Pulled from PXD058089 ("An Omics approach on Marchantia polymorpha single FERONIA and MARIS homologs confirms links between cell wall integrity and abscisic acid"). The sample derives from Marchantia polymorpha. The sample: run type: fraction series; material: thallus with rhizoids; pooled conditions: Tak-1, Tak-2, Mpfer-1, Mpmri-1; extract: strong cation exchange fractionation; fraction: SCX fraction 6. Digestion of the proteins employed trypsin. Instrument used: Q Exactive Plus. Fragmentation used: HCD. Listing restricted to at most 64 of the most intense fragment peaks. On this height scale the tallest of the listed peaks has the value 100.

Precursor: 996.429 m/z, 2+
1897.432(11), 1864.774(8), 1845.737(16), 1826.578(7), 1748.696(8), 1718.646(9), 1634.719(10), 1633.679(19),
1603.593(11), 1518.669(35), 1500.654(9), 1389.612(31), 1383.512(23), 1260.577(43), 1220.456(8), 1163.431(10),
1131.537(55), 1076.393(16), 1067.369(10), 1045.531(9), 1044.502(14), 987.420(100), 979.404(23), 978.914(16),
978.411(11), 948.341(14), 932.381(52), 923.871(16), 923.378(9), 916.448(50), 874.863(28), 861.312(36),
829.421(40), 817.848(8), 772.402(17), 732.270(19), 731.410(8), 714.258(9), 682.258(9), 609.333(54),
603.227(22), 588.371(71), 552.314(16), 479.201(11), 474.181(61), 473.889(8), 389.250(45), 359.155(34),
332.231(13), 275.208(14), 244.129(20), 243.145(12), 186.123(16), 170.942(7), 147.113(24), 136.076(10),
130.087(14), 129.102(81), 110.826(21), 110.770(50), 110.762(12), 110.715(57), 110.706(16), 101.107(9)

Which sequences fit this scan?
KDDDEEESQSGYGYGGKK
How sure: 99%

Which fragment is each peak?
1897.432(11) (?), 1864.774(8) (?), 1845.737(16) (b17+), 1826.578(7) (?), 1748.696(8) (y16+), 1718.646(9) (?), 1634.719(10) (?), 1633.679(19) (y15+),
1603.593(11) (b14+), 1518.669(35) (y14+), 1500.654(9) (y14-H2O+), 1389.612(31) (y13+), 1383.512(23) (b12+), 1260.577(43) (y12+), 1220.456(8) (b11+), 1163.431(10) (b10+),
1131.537(55) (y11+), 1076.393(16) (b9+), 1067.369(10) (?), 1045.531(9) (?), 1044.502(14) (y10+), 987.420(100) (precursor-H2O++), 979.404(23) (?), 978.914(16) (?),
978.411(11) (?), 948.341(14) (b8+), 932.381(52) (y17++), 923.871(16) (y17-NH3++), 923.378(9) (b17++), 916.448(50) (y9+), 874.863(28) (y16++), 861.312(36) (b7+),
829.421(40) (y8+), 817.848(8) (?), 772.402(17) (y7+), 732.270(19) (b6+), 731.410(8) (?), 714.258(9) (b6-H2O+), 682.258(9) (?), 609.333(54) (y6+),
603.227(22) (b5+), 588.371(71) (?), 552.314(16) (y5+), 479.201(11) (?), 474.181(61) (b4+), 473.889(8) (?), 389.250(45) (y4+), 359.155(34) (b3+),
332.231(13) (y3+), 275.208(14) (y2+), 244.129(20) (b2+), 243.145(12) (int. GGK), 186.123(16) (int. GK), 170.942(7) (?), 147.113(24) (y1+), 136.076(10) (imm(Y)),
130.087(14) (y1-NH3+), 129.102(81) (y1-H2O+), 110.826(21) (?), 110.770(50) (?), 110.762(12) (?), 110.715(57) (?), 110.706(16) (?), 101.107(9) (a1+)

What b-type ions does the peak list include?
b2, b3, b4, b5, b6, b7, b8, b9, b10, b11, b12, b14 and b17.

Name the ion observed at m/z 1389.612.
m/z 1389.612: y13+, the last 13 residues (EESQSGYGYGGKK), charge 1+.